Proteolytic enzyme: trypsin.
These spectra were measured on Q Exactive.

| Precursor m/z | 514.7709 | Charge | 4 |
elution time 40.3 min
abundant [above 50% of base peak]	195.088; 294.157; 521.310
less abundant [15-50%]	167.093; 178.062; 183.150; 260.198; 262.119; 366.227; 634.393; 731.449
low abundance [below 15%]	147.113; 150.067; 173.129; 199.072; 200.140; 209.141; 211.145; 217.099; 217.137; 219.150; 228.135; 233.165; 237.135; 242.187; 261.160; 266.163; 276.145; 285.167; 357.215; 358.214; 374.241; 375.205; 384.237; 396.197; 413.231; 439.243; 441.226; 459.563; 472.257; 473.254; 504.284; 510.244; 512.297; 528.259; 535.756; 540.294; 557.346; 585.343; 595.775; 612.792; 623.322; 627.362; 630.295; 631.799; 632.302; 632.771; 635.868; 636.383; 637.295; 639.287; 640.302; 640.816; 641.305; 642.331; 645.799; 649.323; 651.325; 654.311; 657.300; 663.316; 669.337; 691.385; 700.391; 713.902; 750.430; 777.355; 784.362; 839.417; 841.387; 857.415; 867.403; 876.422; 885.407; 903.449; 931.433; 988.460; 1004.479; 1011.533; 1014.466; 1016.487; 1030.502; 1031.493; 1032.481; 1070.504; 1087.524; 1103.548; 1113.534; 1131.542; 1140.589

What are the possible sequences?
GHVFSEEQRPGTPLFNIK (confidence 99%)

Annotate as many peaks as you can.
147.113 → y1
167.093 → a2
183.150 → int(PL-CO)
195.088 → b2
200.140 → int(NI-CO)
209.141 → int(HV-CO)
211.145 → int(PL)
228.135 → int(NI)
237.135 → int(HV)
242.187 → y2-H2O
260.198 → y2
261.160 → y4^2
262.119 → int(FN)
266.163 → a3
276.145 → b3-H2O
285.167 → int(QR)
294.157 → b3
357.215 → y3-NH3
358.214 → int(PLF)
366.227 → y6^2
374.241 → y3
375.205 → int(LFN)
413.231 → a4
439.243 → int(QRPG)
441.226 → b4
472.257 → int(PLFN)
504.284 → y4-NH3
510.244 → b5-H2O
521.310 → y4
528.259 → b5
535.756 → b9^2
585.343 → int(PLFNI)
612.792 → b11^2
627.362 → y11-NH3^2
634.393 → y5
635.868 → y11^2
639.287 → b6-H2O
654.311 → b12-H2O^2
657.300 → b6
663.316 → b12^2
691.385 → y12-H2O^2
700.391 → y12^2
731.449 → y6
1070.504 → b9